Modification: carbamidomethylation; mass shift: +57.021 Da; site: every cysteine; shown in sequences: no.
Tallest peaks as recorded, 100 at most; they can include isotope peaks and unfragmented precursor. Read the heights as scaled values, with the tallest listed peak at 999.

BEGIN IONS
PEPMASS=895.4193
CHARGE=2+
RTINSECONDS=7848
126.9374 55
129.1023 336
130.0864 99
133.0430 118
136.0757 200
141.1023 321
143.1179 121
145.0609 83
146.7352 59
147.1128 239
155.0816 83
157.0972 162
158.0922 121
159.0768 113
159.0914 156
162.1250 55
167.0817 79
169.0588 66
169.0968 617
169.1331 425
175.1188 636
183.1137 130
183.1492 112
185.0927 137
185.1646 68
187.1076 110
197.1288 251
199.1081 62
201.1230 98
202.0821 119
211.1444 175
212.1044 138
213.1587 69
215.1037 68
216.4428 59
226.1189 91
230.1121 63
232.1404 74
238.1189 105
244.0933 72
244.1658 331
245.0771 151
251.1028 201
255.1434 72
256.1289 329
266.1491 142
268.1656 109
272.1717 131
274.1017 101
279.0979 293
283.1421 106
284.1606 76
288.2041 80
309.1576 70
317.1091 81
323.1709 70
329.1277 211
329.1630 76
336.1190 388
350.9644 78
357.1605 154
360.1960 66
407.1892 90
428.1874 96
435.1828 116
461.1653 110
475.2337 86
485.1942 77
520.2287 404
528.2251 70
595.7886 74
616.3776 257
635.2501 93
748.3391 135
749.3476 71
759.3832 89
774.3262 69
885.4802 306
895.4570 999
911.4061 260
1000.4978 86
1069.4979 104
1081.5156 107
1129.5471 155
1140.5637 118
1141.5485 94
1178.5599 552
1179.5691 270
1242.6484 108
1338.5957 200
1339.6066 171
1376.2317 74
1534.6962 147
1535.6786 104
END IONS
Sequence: PASPVCPAVYLDCQGR
Estimated probability: 99%
Mods: only the fixed ones
Molecular formula: C76H120N22O24S2
Precursor error: -2.6 ppm
Matched intensity: 38%
Backbone bonds with an ion: 12 of 15
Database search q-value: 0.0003
Protein: Flagellar associated protein (CHLRE_02g081050v5, A0A2K3E0J7)
Protein positions: 459-474
Residues whose order the peaks leave open: P1-A2, P4-V5, A8-V9
Peak annotations: y(1) 175.1188; b(2) 169.0968; y(10) 1178.5599; y(4) 520.2287; b(3) 256.1289; a(2) 141.1023; y(10) isotope 1179.5691; y(7) 911.4061; CPA internal 329.1277; Y immonium 136.0757; y(11) 1338.5957; y(11) isotope 1339.6066; PVC internal 357.1605; y(13) 1534.6962; SPV-H2O internal 266.1491; y(6) 748.3391; y(1)-NH3 158.0922; C(cam) immonium 133.0430; PAV internal 268.1656; y(9) 1081.5156; b(3)-H2O 238.1189; y(5) 635.2501; SPV internal 284.1606; y(2) 232.1404; y(6) isotope 749.3476; y(3) 360.1960

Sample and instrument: Organism(s): Chlamydomonas reinhardtii. Proteolysis was carried out with trypsin. MS instrument: Q Exactive HF | fragmentation: HCD.